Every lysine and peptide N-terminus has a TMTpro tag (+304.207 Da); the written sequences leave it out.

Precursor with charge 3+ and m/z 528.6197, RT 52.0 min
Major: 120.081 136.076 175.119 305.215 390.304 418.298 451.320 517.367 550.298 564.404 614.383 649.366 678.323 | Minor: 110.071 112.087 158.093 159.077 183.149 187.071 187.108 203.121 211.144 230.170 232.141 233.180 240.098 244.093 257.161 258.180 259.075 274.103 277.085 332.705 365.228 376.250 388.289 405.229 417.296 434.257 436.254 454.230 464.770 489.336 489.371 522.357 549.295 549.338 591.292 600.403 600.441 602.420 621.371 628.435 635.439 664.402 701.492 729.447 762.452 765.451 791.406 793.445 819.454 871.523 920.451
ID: LVM[Oxidation]ELSGEMVR - very high
Modifications: oxidation on M3; Elemental formula: C61[13C]7H119N15[15N]2O21S2; Mass error: -0.7 ppm; Matched intensity: 45%; From protein: NADH dehydrogenase [ubiquinone] iron-sulfur protein 2, mitochondrial (NDUFS2, O75306); Position in protein: 97-107; Organism: Homo sapiens; Observed mass: 1582.837 Da
Matched peaks: 175.119 y1 +R; 405.229 y3 +MV; 591.292 y5 +GE; 678.323 y6 +S; 791.406 y7 +L; 920.451 y8 +E; 418.298 b1 +L; 517.367 b2 +V; 664.402 b3 +M[Oxidation]; 793.445 b4 +E; 158.093 y1-NH3; 257.161 y2-NH3; 600.403 b3-CH4SO; 729.447 b4-CH4SO; 390.304 a1; 489.371 a2; 765.451 a4; 274.103 SGE internal; 112.087 immonium R-NH3; 305.215 tag ion

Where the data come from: Biological source: Homo sapiens. Sample conditions: strain: LNCaP; material: nuclear lysate. Cleaved with trypsin. Peptides were fragmented with HCD and the spectra were recorded on Orbitrap Exploris 480.